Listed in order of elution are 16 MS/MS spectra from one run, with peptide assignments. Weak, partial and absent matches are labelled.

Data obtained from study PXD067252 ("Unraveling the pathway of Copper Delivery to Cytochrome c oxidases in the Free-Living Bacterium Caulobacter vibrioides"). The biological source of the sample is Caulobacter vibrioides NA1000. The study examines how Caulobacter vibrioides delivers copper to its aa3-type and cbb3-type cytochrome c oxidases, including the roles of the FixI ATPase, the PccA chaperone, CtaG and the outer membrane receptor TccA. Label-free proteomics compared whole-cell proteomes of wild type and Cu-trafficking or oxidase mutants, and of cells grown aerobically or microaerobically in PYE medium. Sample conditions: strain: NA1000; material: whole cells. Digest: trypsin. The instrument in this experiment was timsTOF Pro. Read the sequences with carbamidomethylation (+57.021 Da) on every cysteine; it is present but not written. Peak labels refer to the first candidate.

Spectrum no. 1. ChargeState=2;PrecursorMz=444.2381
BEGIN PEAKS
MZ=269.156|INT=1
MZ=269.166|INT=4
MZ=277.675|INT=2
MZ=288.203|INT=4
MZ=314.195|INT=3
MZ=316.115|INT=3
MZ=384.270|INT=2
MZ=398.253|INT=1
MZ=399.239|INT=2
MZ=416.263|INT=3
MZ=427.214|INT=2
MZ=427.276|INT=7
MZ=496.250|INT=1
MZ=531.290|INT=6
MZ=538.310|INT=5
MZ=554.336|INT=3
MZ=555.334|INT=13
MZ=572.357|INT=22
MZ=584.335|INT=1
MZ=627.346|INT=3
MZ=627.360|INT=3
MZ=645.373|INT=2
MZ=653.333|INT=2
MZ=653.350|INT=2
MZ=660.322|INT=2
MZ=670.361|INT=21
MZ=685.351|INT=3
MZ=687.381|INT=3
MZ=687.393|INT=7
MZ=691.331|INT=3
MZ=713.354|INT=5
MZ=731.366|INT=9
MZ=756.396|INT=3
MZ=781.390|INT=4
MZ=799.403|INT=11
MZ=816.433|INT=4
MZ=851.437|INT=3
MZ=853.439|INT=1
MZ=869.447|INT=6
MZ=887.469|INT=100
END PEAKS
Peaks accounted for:
- y4, 572.357
- y5, 687.393
- y6, 816.433
- b3, 316.115
- b6, 713.354
- y2-NH3, 314.195
- y3-NH3, 427.276
- y4-NH3, 555.334
- y5-NH3, 670.361
- y6-NH3, 799.403
- precursor, 887.469
- internal QLR, 398.253
Leading candidate: AEDQLRR
Probability correct: 0.85
Molecular formula: C35H62N14O13
Explained intensity: 70%
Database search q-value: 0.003
Protein's organism: Caulobacter vibrioides
Measured neutral mass: 886.462 Da
Residues the ladder does not order: Q4-R6

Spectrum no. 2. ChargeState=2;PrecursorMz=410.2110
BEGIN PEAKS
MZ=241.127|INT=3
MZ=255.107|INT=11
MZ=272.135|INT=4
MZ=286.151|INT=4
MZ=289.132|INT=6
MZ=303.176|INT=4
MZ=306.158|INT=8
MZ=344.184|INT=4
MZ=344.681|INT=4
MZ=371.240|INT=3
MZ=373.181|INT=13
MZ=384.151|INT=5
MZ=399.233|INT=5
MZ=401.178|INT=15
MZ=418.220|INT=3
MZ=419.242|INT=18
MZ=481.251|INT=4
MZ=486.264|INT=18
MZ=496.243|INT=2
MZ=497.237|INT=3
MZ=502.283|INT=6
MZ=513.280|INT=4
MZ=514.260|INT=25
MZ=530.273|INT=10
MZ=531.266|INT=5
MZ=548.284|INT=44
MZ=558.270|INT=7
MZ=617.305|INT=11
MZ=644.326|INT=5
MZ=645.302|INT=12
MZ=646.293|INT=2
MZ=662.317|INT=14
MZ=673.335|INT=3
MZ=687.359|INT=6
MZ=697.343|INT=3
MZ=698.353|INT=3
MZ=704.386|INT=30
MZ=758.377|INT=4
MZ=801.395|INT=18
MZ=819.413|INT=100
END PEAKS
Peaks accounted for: none
Leading candidate: no reliable match
Measured neutral mass: 818.407 Da

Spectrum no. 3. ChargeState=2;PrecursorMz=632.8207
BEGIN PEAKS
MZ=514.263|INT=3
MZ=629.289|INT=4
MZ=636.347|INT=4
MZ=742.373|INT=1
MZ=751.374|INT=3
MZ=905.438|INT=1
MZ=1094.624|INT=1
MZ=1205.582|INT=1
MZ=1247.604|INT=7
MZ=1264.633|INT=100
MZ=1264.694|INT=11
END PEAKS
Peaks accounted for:
- y4-NH3, 514.263
- precursor, 1264.633
Leading candidate: REYERNIER
Probability correct: 0.60
Measured neutral mass: 1263.627 Da

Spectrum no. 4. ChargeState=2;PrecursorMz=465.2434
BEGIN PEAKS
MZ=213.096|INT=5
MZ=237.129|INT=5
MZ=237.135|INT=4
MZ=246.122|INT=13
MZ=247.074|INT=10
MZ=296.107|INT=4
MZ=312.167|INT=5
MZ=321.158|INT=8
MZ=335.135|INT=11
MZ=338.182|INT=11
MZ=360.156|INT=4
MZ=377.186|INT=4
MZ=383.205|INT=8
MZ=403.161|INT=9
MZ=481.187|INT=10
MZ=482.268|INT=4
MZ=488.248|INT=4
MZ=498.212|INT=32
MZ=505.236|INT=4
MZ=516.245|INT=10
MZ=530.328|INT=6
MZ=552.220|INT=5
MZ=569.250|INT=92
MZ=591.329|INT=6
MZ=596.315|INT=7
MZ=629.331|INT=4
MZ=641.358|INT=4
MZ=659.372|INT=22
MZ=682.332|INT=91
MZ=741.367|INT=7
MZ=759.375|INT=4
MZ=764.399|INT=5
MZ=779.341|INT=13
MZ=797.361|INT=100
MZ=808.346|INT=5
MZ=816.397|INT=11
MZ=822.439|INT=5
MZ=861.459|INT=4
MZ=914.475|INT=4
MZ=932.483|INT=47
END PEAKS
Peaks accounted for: none
Leading candidate: no confident match
Measured neutral mass: 928.472 Da

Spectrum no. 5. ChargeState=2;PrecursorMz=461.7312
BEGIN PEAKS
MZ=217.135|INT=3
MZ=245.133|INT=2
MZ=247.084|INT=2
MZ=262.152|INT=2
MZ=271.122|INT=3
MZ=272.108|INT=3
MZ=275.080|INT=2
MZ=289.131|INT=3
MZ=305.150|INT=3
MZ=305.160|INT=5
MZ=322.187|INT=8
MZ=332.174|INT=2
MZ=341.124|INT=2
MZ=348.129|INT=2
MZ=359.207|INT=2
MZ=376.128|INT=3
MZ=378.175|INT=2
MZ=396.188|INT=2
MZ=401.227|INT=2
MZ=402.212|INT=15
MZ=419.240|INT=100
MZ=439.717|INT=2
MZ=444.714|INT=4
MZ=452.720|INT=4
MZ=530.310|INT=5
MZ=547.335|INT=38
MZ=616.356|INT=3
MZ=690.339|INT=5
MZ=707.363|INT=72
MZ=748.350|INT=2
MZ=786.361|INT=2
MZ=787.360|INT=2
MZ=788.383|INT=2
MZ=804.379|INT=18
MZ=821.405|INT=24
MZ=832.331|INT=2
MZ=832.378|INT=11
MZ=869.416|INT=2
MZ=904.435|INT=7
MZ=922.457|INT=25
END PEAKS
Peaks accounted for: none
Leading candidate: unknown
Measured neutral mass: 921.448 Da

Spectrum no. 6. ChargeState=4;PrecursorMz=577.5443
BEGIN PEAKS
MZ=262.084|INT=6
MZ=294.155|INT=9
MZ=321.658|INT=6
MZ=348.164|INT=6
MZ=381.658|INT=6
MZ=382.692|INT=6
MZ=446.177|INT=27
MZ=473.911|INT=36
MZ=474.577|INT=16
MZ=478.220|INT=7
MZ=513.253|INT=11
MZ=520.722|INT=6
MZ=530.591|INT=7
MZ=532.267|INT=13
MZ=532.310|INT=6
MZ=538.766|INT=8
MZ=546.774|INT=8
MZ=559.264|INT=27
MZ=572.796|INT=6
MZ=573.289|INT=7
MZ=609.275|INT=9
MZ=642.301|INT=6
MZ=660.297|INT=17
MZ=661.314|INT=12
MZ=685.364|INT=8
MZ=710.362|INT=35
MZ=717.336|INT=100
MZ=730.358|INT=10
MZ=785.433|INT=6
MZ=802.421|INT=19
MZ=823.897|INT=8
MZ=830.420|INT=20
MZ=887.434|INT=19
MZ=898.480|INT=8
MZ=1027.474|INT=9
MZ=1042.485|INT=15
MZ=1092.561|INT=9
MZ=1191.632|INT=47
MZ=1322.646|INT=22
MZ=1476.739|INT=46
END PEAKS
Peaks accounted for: none
Leading candidate: unidentified
Measured neutral mass: 2306.148 Da
Several fragments fit a peptide of similar m/z: RCELTGIGPMVGHNVSHSNIK [z=4] - b4 559.264, y6 685.364, b6 717.336, b7 830.420, b8 887.434, y8 898.480, y10 1092.561, y14 1476.739

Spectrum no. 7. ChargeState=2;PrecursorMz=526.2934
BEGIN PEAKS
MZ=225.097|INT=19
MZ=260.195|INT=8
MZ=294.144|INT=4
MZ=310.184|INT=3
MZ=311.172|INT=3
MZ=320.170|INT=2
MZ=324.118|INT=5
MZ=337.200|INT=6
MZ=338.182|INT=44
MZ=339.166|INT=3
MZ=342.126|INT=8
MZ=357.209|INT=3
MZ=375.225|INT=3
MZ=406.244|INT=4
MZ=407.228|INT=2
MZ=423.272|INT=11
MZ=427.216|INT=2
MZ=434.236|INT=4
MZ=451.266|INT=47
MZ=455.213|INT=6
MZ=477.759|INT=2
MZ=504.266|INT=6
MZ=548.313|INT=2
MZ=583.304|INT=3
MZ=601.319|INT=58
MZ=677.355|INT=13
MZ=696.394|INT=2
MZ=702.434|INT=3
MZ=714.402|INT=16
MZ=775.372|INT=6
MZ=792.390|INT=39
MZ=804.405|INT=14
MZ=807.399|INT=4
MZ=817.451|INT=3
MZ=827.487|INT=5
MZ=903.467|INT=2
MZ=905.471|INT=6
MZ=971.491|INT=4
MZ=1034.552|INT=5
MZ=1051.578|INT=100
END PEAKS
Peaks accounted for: none
Leading candidate: unassigned
Measured neutral mass: 1050.572 Da

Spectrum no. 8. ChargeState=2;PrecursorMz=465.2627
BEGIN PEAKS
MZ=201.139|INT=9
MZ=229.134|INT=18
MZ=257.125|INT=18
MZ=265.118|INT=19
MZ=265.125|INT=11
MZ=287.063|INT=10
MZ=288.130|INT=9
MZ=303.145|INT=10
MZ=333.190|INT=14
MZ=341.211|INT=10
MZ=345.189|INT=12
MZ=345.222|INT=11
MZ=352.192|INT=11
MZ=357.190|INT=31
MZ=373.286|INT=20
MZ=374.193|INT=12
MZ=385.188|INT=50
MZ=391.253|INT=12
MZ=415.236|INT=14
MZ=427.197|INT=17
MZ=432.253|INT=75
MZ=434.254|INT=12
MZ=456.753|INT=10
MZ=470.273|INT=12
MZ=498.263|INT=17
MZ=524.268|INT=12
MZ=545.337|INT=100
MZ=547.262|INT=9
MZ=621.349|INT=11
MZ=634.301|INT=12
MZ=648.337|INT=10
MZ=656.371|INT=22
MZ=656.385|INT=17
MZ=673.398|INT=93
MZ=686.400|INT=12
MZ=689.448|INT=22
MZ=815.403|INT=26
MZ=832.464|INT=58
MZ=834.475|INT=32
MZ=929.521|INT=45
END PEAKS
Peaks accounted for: none
Leading candidate: not identified
Measured neutral mass: 928.511 Da

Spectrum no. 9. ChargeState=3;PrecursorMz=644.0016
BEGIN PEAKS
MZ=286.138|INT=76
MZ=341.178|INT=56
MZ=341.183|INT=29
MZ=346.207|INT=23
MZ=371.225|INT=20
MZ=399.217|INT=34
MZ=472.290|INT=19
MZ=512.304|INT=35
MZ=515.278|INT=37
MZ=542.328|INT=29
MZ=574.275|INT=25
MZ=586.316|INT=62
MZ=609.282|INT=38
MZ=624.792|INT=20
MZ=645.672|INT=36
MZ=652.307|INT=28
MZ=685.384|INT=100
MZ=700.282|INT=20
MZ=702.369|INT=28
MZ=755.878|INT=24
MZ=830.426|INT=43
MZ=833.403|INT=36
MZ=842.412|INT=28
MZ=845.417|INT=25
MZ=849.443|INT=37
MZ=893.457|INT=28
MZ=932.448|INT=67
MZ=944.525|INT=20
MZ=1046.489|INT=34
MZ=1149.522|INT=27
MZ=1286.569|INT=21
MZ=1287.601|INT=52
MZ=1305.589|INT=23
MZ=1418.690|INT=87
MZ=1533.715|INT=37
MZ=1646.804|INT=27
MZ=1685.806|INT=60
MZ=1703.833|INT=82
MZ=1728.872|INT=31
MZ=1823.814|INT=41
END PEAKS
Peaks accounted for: none
Leading candidate: unknown
Measured neutral mass: 1928.983 Da

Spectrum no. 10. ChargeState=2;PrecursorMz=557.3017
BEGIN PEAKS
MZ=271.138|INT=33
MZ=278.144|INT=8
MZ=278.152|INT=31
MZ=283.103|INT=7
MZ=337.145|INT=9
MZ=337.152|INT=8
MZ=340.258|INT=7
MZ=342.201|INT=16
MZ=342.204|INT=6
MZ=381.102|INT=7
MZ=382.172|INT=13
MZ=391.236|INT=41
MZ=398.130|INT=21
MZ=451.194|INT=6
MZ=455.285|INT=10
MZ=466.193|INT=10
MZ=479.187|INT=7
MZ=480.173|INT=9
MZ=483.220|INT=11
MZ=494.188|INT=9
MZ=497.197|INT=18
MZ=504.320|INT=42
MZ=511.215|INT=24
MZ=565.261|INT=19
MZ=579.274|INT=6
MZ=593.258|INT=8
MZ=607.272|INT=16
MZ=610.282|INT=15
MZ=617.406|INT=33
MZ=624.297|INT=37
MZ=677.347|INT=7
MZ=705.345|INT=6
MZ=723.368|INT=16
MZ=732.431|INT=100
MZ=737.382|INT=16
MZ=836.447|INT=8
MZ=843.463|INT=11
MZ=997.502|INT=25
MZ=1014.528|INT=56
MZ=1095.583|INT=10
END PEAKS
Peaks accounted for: none
Leading candidate: no reliable match
Measured neutral mass: 1112.589 Da

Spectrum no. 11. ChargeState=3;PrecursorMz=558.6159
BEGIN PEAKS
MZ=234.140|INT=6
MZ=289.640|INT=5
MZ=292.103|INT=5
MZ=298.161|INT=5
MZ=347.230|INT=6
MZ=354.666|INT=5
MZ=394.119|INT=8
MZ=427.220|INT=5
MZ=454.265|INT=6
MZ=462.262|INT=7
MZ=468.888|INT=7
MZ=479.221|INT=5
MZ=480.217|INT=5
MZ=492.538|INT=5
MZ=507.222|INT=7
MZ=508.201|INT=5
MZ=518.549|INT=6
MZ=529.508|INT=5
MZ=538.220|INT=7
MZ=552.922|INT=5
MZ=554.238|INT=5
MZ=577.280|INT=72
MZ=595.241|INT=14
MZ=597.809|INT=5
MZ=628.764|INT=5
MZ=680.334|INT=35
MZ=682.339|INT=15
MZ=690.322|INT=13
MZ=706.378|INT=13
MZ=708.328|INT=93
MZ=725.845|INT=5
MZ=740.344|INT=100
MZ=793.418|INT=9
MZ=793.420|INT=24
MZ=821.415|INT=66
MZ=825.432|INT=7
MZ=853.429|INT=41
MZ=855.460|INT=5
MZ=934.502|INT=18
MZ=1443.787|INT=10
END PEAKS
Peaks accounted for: none
Leading candidate: unassigned
Measured neutral mass: 1672.826 Da

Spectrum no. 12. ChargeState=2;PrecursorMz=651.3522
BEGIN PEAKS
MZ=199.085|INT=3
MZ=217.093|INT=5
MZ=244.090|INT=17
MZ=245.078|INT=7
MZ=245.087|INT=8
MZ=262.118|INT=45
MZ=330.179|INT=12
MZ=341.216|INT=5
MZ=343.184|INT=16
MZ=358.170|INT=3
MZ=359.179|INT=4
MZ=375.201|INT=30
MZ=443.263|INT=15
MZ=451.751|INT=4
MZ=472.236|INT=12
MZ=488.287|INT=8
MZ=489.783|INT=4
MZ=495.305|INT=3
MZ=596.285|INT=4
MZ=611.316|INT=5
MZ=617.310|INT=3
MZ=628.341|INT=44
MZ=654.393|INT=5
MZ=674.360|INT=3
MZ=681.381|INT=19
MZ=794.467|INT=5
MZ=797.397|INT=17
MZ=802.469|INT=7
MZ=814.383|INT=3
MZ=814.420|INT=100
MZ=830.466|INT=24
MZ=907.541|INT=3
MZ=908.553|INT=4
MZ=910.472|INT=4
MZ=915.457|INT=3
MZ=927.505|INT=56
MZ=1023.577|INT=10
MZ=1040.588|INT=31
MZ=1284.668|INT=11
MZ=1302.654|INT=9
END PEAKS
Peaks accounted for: none
Leading candidate: none found
Measured neutral mass: 1300.690 Da

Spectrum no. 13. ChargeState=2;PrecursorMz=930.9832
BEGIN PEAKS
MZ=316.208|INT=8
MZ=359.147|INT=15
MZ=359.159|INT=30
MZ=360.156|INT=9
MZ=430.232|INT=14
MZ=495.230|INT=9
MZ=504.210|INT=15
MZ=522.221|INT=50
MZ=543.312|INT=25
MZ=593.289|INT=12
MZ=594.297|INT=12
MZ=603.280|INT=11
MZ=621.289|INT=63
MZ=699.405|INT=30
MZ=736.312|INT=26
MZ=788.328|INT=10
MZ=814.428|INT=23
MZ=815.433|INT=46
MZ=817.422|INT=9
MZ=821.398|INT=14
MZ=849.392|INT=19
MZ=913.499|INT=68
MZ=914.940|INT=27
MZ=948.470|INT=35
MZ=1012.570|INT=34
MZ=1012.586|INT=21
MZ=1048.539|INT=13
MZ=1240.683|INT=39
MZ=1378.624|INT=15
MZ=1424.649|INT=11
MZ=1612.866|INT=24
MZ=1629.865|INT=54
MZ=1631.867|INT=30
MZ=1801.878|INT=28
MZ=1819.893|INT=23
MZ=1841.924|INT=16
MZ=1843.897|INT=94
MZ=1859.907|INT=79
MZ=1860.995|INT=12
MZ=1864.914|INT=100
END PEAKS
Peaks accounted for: none
Leading candidate: unassigned
Measured neutral mass: 1859.952 Da

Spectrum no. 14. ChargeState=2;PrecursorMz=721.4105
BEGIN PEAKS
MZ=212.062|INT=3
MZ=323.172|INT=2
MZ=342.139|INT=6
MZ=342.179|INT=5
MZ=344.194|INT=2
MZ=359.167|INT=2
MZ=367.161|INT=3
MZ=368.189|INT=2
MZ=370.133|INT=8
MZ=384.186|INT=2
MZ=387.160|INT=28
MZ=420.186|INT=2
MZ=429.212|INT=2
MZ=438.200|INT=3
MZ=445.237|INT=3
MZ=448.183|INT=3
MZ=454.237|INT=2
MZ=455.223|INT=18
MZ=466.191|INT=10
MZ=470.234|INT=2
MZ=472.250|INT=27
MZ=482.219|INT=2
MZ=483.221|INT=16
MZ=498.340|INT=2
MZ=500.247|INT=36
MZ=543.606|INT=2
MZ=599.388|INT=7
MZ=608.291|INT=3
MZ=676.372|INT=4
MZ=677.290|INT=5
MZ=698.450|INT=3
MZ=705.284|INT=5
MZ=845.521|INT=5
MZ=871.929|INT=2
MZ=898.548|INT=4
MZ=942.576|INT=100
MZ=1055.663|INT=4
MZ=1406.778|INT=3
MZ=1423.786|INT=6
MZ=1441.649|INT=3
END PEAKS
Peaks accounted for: none
Leading candidate: no confident match
Measured neutral mass: 1440.806 Da

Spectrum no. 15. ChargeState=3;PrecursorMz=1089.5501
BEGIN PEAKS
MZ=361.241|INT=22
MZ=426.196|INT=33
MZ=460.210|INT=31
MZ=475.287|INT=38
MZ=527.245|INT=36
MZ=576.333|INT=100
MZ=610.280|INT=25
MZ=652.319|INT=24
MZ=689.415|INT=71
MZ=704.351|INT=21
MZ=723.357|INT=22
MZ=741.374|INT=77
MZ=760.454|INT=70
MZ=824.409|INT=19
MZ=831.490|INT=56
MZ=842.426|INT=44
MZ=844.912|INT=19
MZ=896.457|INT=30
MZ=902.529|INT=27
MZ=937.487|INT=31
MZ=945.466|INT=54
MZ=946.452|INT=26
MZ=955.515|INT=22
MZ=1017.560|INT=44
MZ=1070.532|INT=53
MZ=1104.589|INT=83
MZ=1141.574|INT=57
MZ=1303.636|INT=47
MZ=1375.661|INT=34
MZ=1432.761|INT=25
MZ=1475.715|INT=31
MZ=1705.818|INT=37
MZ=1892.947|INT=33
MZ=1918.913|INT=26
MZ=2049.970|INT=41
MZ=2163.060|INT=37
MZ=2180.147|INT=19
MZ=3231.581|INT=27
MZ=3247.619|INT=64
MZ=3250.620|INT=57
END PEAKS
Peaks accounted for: none
Leading candidate: not identified
Measured neutral mass: 3265.628 Da
Several fragments fit a peptide of similar m/z: APDAATTLTLDAYATQTQTGGLSDAAALTNTLK [z=3] - b5 426.196, y4 475.287, b6 527.245, y5 576.333, y6 689.415, b8 741.374, y7 760.454, y8 831.490, b9 842.426, y9 902.529, b10 955.515, y10 1017.560, b11 1070.532, y11 1104.589, b12 1141.574, y15 1432.761, b17 1705.818

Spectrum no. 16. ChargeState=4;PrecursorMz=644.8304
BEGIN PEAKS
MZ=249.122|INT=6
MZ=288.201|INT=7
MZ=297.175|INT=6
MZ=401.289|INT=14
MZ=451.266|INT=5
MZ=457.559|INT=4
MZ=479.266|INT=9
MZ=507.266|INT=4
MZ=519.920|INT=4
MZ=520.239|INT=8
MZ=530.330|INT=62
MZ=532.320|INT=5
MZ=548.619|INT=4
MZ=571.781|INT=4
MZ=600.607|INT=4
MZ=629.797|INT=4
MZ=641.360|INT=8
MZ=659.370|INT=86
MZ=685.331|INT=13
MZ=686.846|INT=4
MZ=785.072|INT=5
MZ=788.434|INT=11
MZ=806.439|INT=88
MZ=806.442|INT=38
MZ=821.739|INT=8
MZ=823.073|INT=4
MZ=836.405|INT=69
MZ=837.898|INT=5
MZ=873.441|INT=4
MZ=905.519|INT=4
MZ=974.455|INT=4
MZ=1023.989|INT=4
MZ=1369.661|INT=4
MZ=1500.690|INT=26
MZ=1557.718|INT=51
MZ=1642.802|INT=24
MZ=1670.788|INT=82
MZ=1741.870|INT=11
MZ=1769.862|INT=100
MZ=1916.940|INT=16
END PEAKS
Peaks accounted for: none
Leading candidate: no reliable match
Measured neutral mass: 2575.292 Da
Several fragments fit a peptide of similar m/z: IDLHPEAVDNHQMGLVFEELIR [z=4] - y2 288.201, y3 401.289, y4 530.330, y5 659.370, y6 806.442, b13 1500.690, b14 1557.718, b15 1670.788, b16 1769.862, b17 1916.940